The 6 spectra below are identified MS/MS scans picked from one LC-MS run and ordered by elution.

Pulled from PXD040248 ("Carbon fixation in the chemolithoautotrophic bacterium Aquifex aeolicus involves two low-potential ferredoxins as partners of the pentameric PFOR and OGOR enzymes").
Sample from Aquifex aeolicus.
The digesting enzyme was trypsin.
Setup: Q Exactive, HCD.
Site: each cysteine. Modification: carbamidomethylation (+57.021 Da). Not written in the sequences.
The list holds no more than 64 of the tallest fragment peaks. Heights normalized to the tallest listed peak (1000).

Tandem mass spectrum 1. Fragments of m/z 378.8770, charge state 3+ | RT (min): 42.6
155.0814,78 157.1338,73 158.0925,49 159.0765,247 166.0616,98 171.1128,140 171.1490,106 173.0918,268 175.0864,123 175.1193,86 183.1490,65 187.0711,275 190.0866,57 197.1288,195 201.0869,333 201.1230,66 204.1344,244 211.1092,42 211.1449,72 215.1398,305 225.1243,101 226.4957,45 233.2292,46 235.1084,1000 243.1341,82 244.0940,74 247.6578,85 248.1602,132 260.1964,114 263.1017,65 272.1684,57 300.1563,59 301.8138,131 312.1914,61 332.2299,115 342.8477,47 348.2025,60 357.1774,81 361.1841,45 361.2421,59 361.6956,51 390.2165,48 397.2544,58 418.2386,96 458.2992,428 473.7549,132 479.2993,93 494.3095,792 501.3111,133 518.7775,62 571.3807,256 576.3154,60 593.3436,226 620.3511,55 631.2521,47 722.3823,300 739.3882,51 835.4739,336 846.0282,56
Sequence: VAELENFKGK (99%)
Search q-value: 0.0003
Fragment annotation: 204.1344 [y2]; 332.2299 [y3]; 479.2993 [y4]; 593.3436 [y5]; 722.3823 [y6]; 361.6956 [y6(2+)]; 835.4739 [y7]; 418.2386 [y7(2+)]; 171.1128 [b2]; 300.1563 [b3]; 576.3154 [y5-NH3]; 473.7549 [y8-H2O(2+)]; 357.1774 [int(LEN)]; 390.2165 [int(NFK)]

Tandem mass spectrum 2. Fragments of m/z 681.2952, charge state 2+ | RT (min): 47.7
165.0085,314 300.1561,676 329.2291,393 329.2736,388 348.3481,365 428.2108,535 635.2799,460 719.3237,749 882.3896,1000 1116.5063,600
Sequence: GSTSFYNEEEAK (90%)
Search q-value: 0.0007
Fragment annotation: 719.3237 [y6]; 882.3896 [y7]; 1116.5063 [y9]

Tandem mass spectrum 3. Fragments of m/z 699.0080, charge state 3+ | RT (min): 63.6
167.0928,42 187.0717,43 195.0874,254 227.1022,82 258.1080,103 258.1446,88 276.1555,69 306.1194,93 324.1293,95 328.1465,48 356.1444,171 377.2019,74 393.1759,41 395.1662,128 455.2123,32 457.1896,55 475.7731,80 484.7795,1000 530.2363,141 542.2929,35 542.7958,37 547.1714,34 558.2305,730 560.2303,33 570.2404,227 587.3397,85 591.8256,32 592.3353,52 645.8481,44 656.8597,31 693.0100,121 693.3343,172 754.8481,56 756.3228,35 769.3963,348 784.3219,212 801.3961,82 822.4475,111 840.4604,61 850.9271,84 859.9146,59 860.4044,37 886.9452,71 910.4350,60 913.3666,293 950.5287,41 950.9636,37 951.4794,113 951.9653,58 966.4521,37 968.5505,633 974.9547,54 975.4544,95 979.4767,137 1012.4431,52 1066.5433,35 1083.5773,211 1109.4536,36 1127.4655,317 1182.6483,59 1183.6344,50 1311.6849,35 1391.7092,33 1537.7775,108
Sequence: HGEAYPEEVDPQRPLTEK (99%)
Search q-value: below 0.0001
Fragment annotation: 276.1555 [y2]; 377.2019 [y3]; 587.3397 [y5]; 968.5505 [y8]; 484.7795 [y8(2+)]; 1083.5773 [y9]; 542.2929 [y9(2+)]; 1182.6483 [y10]; 591.8256 [y10(2+)]; 1311.6849 [y11]; 1537.7775 [y13]; 769.3963 [y13(2+)]; 850.9271 [y14(2+)]; 950.9636 [y16(2+)]; 979.4767 [y17(2+)]; 195.0874 [b2]; 324.1293 [b3]; 395.1662 [b4]; 558.2305 [b5]; 328.1465 [b6(2+)]; 784.3219 [b7]; 913.3666 [b8]; 457.1896 [b8(2+)]; 1012.4431 [b9]; 1127.4655 [b10]; 754.8481 [b13(2+)]; 859.9146 [b15(2+)]; 910.4350 [b16(2+)]; 974.9547 [b17(2+)]; 258.1446 [y2-H2O]; 475.7731 [y8-H2O(2+)]; 1066.5433 [y9-NH3]; 306.1194 [b3-H2O]; 1109.4536 [b10-H2O]; 966.4521 [b17-NH3(2+)]; 167.0928 [a2]; 530.2363 [a5]; 693.0100 [parent-H2O(3+)]; 693.3343 [parent-NH3(3+)]; 187.0717 [int(GE)]; 227.1022 [int(PE)]; 258.1080 [int(GEA)]; 356.1444 [int(PEE)]; 455.2123 [int(PEEV)]; 570.2404 [int(PEEVD)]; 542.7958 [y9(2+)+i]; 975.4544 [b17(2+)+i]

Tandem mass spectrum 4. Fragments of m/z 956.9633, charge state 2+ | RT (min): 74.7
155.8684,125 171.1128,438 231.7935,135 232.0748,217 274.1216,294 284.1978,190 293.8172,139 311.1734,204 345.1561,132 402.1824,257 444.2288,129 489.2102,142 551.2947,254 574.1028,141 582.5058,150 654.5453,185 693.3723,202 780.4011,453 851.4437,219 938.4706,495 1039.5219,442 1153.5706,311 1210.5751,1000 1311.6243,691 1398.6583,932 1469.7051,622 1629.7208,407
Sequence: AVICASTGNTSASAAAYAAR (99%)
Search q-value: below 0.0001
Fragment annotation: 551.2947 [y5]; 693.3723 [y7]; 780.4011 [y8]; 851.4437 [y9]; 938.4706 [y10]; 1039.5219 [y11]; 1153.5706 [y12]; 1210.5751 [y13]; 1311.6243 [y14]; 1398.6583 [y15]; 1469.7051 [y16]; 1629.7208 [y17]; 171.1128 [b2]; 284.1978 [b3]; 444.2288 [b4]; 232.0748 [int(CA)]; 274.1216 [int(IC)]

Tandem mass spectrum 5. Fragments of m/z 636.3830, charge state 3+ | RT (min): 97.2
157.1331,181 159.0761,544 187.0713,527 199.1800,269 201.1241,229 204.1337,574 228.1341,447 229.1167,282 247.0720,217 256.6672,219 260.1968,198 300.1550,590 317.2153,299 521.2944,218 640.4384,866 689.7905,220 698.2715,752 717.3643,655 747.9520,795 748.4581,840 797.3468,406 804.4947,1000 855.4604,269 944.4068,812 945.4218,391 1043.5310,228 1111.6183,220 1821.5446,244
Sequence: GEIIVDRENLKPIIIGK (90%)
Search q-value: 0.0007
Fragment annotation: 204.1337 [y2]; 317.2153 [y3]; 640.4384 [y6]; 747.9520 [y13(2+)]; 804.4947 [y14(2+)]; 187.0713 [b2]; 300.1550 [b3]; 159.0761 [a2]; 228.1341 [int(NL)]; 748.4581 [y13(2+)+i]

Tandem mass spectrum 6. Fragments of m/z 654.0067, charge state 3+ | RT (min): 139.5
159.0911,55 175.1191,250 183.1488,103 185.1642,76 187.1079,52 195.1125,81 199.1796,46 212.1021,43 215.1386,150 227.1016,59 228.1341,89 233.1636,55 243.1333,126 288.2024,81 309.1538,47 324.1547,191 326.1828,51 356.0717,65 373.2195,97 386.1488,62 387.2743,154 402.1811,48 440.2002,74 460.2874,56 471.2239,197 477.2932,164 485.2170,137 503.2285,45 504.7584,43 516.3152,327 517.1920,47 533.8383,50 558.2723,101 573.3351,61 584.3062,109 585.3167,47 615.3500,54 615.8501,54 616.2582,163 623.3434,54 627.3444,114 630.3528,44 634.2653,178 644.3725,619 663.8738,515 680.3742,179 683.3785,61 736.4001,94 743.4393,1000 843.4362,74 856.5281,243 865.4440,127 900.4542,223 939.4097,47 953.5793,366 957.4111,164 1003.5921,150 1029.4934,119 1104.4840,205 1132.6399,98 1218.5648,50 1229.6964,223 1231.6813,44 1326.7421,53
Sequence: VGGGMTMPPEFIVQEVLR (99%)
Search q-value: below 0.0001
Fragment annotation: 175.1191 [y1]; 288.2024 [y2]; 387.2743 [y3]; 516.3152 [y4]; 644.3725 [y5]; 743.4393 [y6]; 856.5281 [y7]; 1003.5921 [y8]; 1132.6399 [y9]; 1229.6964 [y10]; 615.3500 [y10(2+)]; 1326.7421 [y11]; 663.8738 [y11(2+)]; 402.1811 [b5]; 503.2285 [b6]; 634.2653 [b7]; 957.4111 [b10]; 1104.4840 [b11]; 627.3444 [y5-NH3]; 865.4440 [y15-NH3(2+)]; 485.2170 [b6-H2O]; 616.2582 [b7-H2O]; 939.4097 [b10-H2O]; 195.1125 [int(PP)]; 227.1016 [int(PE)]; 228.1341 [int(VQ)]; 324.1547 [int(PPE)]; 471.2239 [int(PPEF)]; 584.3062 [int(PPEFI)]; 683.3785 [int(PPEFIV)]; 615.8501 [y10(2+)+i]
Probably mixed in: NNQFLGFLEGYGYSVVR, 3+, precursor 655.00. Ions: 460.2874 [y4]; 680.3742 [y6]; 843.4362 [y7]; 900.4542 [y8]; 1029.4934 [y9]